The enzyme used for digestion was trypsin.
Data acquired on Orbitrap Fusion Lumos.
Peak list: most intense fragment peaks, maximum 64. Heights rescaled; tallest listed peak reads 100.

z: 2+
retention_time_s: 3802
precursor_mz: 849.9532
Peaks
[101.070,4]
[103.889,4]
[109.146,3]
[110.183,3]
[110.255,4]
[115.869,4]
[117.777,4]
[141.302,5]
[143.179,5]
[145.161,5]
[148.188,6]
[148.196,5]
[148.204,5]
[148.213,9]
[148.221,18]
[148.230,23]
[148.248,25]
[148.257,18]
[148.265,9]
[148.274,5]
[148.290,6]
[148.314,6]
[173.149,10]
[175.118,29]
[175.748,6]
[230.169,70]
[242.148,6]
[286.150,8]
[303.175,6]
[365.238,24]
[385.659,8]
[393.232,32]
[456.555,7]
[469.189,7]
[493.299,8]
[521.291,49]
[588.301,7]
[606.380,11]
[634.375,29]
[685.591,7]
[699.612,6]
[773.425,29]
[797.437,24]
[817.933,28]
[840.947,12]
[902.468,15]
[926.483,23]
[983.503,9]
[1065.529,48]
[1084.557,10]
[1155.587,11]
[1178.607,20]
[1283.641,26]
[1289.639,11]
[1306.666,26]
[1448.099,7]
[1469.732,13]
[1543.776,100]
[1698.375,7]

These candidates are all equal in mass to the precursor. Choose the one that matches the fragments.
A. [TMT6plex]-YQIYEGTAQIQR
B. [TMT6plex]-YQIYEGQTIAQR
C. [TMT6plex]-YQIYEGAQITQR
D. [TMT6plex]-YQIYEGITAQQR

It's A: [TMT6plex]-YQIYEGTAQIQR. How many b and y ions does each candidate match? 16 for A, 13 for B, 13 for C and 13 for D.

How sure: 0.99
Annotated peaks: 101.07 [immonium Q]; 175.12 [y1+]; 230.17 [tag ion]; 242.15 [int. QI]; 286.15 [y2-NH3+]; 303.18 [y2+]; 365.24 [a1+]; 393.23 [b1+]; 493.30 [a2+]; 521.29 [b2+]; 606.38 [a3+]; 634.38 [b3+]; 773.43 [y7+]; 797.44 [b4+]; 840.95 [precursor-H2O++]; 902.47 [y8+]; 926.48 [b5+]; 983.50 [b6+]; 1065.53 [y9+]; 1084.56 [b7+]; 1155.59 [b8+]; 1178.61 [y10+]; 1283.64 [b9+]; 1289.64 [y11-NH3+]; 1306.67 [y11+]